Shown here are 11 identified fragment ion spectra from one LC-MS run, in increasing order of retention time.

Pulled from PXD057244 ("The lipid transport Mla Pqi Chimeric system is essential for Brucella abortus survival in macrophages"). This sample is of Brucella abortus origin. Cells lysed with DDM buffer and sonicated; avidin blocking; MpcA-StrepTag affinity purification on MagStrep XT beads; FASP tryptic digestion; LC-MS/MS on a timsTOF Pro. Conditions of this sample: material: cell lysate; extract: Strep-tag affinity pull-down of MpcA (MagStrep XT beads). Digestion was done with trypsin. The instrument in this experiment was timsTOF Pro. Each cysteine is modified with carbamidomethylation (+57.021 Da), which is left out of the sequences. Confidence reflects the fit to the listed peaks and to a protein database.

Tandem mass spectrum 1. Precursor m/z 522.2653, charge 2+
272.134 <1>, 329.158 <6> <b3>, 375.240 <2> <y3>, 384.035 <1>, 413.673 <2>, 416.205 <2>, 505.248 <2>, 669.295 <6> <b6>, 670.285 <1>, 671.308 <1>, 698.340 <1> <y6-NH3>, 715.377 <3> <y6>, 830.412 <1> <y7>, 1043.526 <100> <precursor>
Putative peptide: GRDPQDVTR (confidence 90%)
Modifications: none
Explained intensity: 92%
Order taken from the database: G1-R2, P4-D6, V7-R9

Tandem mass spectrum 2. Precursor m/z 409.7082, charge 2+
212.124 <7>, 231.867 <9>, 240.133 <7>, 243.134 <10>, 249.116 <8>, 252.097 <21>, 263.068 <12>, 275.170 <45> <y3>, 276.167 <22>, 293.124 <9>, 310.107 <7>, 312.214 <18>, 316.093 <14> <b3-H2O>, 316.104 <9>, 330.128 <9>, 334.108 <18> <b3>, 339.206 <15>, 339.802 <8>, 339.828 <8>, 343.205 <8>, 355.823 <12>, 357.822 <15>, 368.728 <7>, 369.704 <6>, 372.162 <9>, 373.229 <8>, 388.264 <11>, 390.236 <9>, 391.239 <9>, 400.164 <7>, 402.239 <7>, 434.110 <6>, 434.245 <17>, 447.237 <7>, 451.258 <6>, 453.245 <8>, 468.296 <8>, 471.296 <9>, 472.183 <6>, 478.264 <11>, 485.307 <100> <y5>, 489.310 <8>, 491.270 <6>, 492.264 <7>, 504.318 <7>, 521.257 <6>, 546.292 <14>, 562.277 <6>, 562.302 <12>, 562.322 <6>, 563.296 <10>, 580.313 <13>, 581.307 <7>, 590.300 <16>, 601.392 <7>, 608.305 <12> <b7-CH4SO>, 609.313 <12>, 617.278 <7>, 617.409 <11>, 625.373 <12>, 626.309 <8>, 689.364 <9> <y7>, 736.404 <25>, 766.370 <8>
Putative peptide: EGM[Oxidation]PIGAK (confidence 90%)
Modifications: oxidation on M3
Explained intensity: 26%
Order taken from the database: G2-M3, P4-I5, G6-K8

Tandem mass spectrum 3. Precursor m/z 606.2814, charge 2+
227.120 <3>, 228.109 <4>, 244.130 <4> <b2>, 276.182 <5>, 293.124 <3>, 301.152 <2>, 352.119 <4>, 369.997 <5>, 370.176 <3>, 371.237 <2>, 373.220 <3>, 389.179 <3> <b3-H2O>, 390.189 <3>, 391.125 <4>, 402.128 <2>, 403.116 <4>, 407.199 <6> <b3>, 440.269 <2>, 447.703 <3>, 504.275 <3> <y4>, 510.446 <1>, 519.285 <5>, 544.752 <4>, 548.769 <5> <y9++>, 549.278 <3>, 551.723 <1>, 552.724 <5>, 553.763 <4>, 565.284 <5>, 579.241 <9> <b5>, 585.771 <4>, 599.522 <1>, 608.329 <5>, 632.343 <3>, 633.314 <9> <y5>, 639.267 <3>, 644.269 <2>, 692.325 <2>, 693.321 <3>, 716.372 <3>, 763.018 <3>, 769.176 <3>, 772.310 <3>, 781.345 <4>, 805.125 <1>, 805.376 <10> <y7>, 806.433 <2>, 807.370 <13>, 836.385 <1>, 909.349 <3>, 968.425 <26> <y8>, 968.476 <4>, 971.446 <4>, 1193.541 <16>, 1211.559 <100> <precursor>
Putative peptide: DKYGDEVETR (confidence 99%)
Modifications: none
Explained intensity: 52%
Order taken from the database: G4-D5, V7-R10

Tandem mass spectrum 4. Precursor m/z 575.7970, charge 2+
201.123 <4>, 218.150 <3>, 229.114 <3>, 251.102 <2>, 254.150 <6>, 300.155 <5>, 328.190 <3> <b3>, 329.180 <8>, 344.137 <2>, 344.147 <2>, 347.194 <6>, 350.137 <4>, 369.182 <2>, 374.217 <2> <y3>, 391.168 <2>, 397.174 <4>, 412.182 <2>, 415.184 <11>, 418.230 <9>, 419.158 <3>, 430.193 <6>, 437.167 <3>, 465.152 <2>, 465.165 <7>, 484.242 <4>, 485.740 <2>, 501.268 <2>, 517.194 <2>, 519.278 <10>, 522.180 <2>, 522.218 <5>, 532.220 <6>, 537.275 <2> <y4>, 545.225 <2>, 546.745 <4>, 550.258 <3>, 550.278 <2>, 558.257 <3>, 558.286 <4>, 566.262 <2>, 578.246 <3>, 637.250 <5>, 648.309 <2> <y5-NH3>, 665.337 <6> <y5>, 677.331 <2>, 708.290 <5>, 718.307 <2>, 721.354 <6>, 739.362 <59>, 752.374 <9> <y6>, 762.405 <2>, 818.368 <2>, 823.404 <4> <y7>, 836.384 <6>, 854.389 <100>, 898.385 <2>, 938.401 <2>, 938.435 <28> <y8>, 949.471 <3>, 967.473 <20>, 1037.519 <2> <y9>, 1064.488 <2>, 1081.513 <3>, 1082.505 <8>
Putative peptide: LVDASQYQAR (confidence 90%)
Modifications: none
Explained intensity: 14%
Order taken from the database: Q8-R10

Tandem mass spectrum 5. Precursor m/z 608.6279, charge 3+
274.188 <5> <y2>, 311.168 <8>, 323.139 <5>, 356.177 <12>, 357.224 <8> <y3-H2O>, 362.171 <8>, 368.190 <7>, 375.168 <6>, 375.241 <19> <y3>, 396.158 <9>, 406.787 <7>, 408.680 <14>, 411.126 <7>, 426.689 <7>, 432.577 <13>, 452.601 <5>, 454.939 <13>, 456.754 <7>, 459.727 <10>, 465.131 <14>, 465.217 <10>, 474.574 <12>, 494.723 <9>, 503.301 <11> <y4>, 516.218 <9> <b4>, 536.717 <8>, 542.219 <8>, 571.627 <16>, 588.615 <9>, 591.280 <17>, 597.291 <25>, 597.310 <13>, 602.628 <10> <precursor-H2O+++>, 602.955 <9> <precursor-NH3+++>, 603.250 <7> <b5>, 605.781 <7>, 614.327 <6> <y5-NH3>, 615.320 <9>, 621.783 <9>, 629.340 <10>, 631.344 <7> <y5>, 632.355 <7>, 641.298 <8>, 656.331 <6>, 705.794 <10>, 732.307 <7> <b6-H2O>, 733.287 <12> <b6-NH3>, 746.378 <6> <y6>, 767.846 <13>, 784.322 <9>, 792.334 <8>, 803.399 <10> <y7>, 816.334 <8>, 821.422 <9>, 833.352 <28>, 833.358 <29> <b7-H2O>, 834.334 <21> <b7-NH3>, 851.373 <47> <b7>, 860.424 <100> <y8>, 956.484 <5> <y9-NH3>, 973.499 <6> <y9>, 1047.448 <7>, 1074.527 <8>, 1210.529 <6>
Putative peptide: QYSHSFTIGGDQQTVR (confidence 99%)
Modifications: none
Explained intensity: 44%
Order taken from the database: Q1-H4, F6-T7, V15-R16

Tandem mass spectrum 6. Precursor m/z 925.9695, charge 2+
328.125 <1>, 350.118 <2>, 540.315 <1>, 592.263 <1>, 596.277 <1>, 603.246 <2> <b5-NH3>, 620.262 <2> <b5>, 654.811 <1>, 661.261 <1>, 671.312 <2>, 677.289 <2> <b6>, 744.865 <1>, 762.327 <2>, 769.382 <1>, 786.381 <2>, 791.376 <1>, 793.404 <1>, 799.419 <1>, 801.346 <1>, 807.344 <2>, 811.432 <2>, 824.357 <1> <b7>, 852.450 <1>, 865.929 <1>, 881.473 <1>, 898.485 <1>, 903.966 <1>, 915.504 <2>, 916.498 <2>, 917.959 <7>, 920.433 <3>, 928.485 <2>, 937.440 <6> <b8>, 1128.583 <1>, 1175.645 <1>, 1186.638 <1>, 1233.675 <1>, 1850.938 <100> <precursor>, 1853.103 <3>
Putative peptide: FTQNEGFLPVNKEEAK (confidence 90%)
Modifications: none
Explained intensity: 67%
Order taken from the database: F1-E5, P9-K16

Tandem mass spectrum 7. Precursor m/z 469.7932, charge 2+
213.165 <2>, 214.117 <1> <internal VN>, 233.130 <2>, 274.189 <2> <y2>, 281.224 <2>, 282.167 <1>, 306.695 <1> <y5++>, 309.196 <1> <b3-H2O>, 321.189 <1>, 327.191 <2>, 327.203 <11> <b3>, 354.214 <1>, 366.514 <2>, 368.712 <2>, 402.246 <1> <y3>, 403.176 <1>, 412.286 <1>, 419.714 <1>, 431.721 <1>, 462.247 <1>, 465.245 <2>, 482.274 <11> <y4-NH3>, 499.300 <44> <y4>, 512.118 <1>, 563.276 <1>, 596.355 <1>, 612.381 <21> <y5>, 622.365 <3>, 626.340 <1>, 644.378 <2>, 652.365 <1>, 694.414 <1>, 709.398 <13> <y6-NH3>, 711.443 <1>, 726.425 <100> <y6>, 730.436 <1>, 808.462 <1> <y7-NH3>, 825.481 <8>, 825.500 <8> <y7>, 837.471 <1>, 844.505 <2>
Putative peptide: LVNLPQVR (confidence 99%)
Modifications: none
Explained intensity: 82%
Order taken from the database: V7-R8

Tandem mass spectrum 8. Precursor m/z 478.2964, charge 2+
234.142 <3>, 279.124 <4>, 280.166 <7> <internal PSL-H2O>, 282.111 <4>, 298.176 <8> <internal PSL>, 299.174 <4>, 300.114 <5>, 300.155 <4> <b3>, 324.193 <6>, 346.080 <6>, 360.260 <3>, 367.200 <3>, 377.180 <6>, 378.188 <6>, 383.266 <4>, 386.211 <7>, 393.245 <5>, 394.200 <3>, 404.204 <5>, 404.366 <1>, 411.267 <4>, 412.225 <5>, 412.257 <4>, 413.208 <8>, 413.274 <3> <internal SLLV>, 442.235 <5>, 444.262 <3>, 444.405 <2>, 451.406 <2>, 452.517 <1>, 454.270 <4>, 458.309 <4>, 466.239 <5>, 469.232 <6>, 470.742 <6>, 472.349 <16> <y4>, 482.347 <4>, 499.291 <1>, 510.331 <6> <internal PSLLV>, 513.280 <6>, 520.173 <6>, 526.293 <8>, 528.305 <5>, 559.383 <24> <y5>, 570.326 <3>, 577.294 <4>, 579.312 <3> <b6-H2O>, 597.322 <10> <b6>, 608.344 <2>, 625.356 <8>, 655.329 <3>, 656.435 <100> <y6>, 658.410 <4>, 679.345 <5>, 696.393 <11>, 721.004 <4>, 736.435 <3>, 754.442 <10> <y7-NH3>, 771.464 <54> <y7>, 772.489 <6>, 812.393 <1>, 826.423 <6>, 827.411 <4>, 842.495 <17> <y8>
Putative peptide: LADPSLLVK (confidence 99%)
Modifications: none
Explained intensity: 53%
Order taken from the database: L7-K9

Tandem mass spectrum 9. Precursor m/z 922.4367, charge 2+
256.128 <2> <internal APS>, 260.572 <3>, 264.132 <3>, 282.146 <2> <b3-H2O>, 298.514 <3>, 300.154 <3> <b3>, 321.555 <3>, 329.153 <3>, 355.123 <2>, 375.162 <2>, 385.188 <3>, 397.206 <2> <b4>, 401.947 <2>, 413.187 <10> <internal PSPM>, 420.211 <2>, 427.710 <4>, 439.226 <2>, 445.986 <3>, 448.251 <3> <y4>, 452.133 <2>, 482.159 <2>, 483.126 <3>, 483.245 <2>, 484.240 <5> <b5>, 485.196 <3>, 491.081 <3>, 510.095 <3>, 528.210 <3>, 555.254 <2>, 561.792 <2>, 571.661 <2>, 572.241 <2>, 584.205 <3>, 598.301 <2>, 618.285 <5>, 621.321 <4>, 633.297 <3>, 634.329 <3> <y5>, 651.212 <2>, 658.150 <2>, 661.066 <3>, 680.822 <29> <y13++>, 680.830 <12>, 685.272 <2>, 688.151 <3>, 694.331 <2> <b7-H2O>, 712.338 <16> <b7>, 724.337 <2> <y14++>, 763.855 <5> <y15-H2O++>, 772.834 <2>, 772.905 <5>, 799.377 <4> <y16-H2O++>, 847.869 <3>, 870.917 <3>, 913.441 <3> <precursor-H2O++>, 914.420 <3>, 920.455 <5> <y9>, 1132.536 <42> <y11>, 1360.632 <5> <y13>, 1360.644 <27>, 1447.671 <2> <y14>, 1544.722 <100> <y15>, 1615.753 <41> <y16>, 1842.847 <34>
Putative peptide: DIAPSPMPDTGGAWATTR (confidence 90%)
Modifications: none
Explained intensity: 61%
Order taken from the database: D1-I2, P6-M7, P8-D9, T10-A13, A15-R18

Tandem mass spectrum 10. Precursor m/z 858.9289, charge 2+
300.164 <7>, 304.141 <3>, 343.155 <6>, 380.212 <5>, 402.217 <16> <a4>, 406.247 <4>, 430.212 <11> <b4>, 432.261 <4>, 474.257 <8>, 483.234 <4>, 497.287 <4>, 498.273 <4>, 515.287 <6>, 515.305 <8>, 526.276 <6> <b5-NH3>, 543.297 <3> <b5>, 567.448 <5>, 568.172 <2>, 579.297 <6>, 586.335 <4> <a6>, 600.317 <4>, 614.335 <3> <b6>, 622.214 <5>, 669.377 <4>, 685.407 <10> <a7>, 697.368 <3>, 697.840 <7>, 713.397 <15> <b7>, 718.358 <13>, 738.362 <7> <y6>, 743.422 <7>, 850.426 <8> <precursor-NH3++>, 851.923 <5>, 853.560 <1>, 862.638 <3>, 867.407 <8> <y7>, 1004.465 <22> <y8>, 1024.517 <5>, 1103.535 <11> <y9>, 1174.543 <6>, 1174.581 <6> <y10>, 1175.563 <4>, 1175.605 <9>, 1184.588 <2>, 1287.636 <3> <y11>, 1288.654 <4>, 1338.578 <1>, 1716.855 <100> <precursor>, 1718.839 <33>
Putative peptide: GPQFIAVHEMLDGFR (confidence 90%)
Modifications: none
Explained intensity: 55%
Order taken from the database: G1-F4, M10-R15

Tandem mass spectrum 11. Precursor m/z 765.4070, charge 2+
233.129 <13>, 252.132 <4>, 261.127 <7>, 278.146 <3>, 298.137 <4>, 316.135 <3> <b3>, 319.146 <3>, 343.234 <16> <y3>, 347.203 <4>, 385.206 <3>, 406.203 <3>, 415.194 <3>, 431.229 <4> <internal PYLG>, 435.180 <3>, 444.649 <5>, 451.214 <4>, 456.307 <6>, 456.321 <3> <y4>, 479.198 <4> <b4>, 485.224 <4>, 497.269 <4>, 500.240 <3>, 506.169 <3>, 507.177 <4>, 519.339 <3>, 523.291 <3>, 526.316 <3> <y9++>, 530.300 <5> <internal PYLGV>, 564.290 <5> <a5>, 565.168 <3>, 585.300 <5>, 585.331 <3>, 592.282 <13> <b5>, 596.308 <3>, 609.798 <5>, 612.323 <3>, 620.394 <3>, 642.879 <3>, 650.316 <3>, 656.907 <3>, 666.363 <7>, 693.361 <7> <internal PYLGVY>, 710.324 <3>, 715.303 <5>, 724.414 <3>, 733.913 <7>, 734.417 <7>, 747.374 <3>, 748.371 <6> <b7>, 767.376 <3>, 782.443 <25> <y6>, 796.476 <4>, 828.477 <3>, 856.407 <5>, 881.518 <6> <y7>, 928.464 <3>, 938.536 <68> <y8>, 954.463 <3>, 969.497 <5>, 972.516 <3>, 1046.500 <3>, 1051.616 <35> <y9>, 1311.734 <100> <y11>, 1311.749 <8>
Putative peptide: M[Oxidation]APYLGVYYLPVK (confidence 99%)
Modifications: oxidation on M1
Explained intensity: 61%
Order taken from the database: M1-A2, P11-K13